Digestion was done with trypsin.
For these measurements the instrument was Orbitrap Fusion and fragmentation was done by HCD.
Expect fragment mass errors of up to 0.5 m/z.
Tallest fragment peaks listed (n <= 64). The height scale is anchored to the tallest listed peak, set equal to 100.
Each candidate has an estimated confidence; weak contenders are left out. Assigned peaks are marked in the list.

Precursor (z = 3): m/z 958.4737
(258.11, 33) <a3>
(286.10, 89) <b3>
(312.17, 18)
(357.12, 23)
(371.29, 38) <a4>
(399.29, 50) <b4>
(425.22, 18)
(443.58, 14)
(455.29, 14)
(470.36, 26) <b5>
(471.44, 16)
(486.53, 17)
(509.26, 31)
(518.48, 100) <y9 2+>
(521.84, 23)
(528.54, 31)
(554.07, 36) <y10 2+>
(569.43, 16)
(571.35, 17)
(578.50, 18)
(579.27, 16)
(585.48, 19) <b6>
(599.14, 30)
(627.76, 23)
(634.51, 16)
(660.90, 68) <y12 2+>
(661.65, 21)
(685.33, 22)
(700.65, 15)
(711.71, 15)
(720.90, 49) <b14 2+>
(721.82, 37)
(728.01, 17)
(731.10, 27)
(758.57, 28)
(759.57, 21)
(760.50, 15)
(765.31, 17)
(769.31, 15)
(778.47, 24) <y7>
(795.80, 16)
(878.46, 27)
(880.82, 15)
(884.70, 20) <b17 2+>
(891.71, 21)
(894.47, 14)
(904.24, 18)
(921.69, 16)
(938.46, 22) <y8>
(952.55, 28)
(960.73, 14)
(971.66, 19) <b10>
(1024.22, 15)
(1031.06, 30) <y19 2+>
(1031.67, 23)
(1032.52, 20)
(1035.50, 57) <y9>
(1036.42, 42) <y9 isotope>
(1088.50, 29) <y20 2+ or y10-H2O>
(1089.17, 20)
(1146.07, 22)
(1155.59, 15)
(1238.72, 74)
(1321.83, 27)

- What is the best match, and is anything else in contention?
  * ADVLADLDGTVDRVLVDAPC(cam)TGTGTWR, 0.99

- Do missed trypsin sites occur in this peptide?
  The count is 1, after R13.